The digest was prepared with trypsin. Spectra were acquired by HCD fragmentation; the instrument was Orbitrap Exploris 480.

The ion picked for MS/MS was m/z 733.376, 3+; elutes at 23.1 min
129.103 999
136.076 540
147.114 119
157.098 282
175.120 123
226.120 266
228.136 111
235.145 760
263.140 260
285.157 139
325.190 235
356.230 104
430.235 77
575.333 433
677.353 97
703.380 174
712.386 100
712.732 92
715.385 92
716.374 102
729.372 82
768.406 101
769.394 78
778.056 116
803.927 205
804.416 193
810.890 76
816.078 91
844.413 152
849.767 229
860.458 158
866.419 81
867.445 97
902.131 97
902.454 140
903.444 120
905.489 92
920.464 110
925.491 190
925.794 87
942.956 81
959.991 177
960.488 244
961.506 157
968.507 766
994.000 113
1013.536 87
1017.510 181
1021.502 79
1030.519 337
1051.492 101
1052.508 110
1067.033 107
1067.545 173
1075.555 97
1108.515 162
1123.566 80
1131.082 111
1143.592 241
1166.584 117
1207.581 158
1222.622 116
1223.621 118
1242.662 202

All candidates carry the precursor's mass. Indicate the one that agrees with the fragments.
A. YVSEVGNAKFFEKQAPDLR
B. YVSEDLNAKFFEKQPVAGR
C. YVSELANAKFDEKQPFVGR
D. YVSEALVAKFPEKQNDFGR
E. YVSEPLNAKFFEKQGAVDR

Candidate C: YVSELANAKFDEKQPFVGR. Per candidate, the matched b and y ions number 4 for A, 4 for B, 11 for C, 5 for D and 5 for E.

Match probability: 0.90
Fragment matches:
* 136.08 = immonium Y
* 175.12 = y1
* 235.15 = a2
* 263.14 = b2
* 575.33 = y5
* 703.38 = y6
* 768.41 = y13²⁺
* 803.93 = y14²⁺
* 860.46 = y15²⁺
* 959.99 = y17-NH3²⁺
* 960.49 = y17-NH3²⁺ M+1
* 968.51 = y17²⁺
* 1075.56 = y9
* 1123.57 = b10
* 1222.62 = y10
* 1223.62 = y10 M+1
Further peaks fit a co-eluting peptide: GVAGVTNAQVDLGKNEAVVSGSAGRDEMAK [z=4] - y1 147.11, b2 157.10, b3 228.14, b4 285.16, y11 1108.52, y12 1207.58